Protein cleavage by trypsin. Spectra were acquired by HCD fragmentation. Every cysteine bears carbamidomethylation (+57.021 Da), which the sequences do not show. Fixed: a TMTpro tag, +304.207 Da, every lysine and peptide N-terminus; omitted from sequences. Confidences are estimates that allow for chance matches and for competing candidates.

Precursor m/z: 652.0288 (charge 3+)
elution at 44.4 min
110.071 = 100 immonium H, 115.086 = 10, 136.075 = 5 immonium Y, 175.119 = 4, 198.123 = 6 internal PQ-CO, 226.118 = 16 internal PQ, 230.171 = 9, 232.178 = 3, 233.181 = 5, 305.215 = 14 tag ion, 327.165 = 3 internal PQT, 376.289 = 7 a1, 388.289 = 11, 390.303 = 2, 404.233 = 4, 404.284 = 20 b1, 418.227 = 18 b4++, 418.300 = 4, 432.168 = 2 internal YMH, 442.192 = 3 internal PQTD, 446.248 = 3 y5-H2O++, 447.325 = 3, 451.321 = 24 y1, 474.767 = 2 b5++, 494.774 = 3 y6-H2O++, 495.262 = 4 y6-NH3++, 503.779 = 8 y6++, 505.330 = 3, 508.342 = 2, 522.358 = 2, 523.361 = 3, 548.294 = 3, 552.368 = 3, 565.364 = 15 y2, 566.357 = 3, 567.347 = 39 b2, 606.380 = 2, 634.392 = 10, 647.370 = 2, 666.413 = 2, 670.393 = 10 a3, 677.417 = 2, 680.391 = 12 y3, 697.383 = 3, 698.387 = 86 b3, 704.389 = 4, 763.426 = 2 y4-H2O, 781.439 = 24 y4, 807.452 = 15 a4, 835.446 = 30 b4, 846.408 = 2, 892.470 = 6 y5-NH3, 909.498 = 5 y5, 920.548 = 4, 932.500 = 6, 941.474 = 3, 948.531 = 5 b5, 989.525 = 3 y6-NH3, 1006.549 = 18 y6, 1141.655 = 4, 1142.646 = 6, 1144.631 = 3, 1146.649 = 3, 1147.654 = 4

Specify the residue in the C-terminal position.
The residue is lysine (K).

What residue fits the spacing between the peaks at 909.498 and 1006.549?
They sit 97.051 apart, and that matches proline (P) (residue mass 97.053).

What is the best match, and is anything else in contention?
- VYMHLPQTDNK: 0.99

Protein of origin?
DNA-directed RNA polymerase II subunit RPB1 (POLR2A, P24928), residues 1307 to 1317.

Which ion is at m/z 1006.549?
It is y6 at m/z 1006.549: the last 6 residues (PQTDNK), charge 1+.

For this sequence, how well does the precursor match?
Calc. m/z 652.0286, error +0.3 ppm.

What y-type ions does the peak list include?
y1, y2, y3, y4, y5 and y6.